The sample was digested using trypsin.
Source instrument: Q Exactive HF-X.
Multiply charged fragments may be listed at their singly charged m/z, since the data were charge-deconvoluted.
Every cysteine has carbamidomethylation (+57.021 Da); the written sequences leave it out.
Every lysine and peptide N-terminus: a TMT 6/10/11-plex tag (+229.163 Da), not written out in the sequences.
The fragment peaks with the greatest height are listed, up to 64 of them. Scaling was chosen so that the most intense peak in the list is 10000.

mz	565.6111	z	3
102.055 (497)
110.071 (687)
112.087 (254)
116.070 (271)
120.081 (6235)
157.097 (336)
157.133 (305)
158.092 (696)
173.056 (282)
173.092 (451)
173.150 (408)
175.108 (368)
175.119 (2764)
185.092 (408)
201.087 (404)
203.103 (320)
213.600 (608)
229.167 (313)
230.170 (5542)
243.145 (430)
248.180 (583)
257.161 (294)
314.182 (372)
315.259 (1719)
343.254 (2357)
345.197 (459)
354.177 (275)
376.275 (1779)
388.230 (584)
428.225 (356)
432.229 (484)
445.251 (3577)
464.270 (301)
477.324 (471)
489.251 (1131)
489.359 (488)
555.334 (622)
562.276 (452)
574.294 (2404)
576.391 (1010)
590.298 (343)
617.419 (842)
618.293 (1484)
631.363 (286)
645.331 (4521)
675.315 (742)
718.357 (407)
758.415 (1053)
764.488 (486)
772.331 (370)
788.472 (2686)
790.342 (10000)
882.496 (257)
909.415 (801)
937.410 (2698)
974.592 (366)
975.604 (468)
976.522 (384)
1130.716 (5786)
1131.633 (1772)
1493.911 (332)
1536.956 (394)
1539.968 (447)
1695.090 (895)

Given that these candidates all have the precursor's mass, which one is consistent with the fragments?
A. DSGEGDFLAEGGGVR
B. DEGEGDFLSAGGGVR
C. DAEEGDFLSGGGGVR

Candidate A. Matched ions (b and y): 13 for A, 4 for B and 4 for C.

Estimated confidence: 0.99
Annotated peaks: 175.119 -> y1+, 388.230 -> y4+, 445.251 -> y5+, 574.294 -> y6+, 645.331 -> y7+, 758.415 -> y8+, 345.197 -> b1+, 432.229 -> b2+, 489.251 -> b3+, 618.293 -> b4+, 675.315 -> b5+, 790.342 -> b6+, 937.410 -> b7+, 158.092 -> y1-NH3+, 257.161 -> y2-NH3+, 314.182 -> y3-NH3+, 428.225 -> y5-NH3+, 772.331 -> b6-H2O+, 590.298 -> a4+, 909.415 -> a7+, 157.097 -> internal GV, 173.056 -> internal GD, 173.092 -> internal AE-CO, 201.087 -> internal AE, 102.055 -> imm(E), 112.087 -> imm(R-NH3), 120.081 -> imm(F), 230.170 -> intact tag